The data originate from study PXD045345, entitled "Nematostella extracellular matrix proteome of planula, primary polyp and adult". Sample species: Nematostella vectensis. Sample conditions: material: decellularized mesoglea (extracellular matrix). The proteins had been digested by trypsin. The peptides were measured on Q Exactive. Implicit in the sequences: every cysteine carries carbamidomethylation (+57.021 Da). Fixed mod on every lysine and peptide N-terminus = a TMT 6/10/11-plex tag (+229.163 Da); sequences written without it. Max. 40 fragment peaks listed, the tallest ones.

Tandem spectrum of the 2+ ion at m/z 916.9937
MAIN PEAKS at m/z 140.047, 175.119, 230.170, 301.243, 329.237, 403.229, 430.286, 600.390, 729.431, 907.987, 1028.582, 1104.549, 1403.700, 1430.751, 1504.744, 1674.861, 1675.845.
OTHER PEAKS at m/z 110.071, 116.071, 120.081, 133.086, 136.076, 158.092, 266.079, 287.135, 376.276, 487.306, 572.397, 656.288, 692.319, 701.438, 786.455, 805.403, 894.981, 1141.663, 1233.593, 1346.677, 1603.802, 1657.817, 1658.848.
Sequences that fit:
* VTGLEGELLSSDVER - secure
Modified residues: only the fixed ones | Mass error: -0.1 ppm | Matched intensity: 77% | Protein: Coiled-coil domain-containing protein 170 (NEMVEDRAFT_v1g159283, A7RIV6) | Protein's organism: Nematostella vectensis | Observed mass: 1831.973 Da
Marked peaks:
y1	175.12
y3	403.23
y6	692.32
y7	805.40
y10	1104.55
y11	1233.59
y12	1346.68
y13	1403.70
y14	1504.74
b1	329.24
b2	430.29
b3	487.31
b4	600.39
b5	729.43
b6	786.46
b8	1028.58
b9	1141.66
b12	1430.75
y1-NH3	158.09
y2-NH3	287.14
a1	301.24
a4	572.40
a5	701.44
prec-H2O²⁺	907.99
whole tag	230.17